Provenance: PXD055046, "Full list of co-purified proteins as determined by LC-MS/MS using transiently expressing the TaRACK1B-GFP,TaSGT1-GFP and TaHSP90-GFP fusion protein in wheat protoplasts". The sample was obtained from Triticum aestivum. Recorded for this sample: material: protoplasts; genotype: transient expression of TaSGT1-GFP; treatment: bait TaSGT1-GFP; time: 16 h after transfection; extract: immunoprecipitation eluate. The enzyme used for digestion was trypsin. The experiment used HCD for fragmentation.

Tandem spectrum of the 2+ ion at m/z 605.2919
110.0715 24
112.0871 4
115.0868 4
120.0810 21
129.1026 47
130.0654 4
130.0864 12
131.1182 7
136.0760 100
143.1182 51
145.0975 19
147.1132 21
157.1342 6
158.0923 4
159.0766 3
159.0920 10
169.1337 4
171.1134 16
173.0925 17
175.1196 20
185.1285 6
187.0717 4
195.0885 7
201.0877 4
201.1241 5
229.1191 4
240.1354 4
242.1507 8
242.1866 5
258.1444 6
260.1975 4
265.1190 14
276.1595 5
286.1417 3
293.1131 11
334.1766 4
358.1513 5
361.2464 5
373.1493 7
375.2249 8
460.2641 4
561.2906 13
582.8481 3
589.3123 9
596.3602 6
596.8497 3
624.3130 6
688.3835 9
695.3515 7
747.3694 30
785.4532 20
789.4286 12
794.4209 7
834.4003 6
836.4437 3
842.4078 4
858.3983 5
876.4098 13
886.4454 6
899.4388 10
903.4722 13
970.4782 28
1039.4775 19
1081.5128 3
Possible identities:
- AVYEWGEVEK, 99%
Modifications: none; Formula: C56H80N12O18; Calculated mass: 1208.5714 Da; Precursor error: -1.7 ppm; Neutral mass: 1208.569 Da; Residues the ladder does not order: A1-V2, G6-E7
Marked peaks: 129.1026 (y1-18), 130.0864 (y1-17), 136.0760 (imm Y), 143.1182 (a2), 147.1132 (y1), 159.0766 (internal GE-28), 159.0920 (imm W), 171.1134 (b2), 187.0717 (internal GE), 201.1241 (internal EV-28), 229.1191 (internal EV), 258.1444 (y2-18), 265.1190 (internal YE-28), 276.1595 (y2), 286.1417 (internal GEV), 293.1131 (internal YE), 334.1766 (b3), 373.1493 (internal EWG), 375.2249 (y3), 561.2906 (y5), 747.3694 (y6), 858.3983 (y7-18), 876.4098 (y7), 1039.4775 (y8)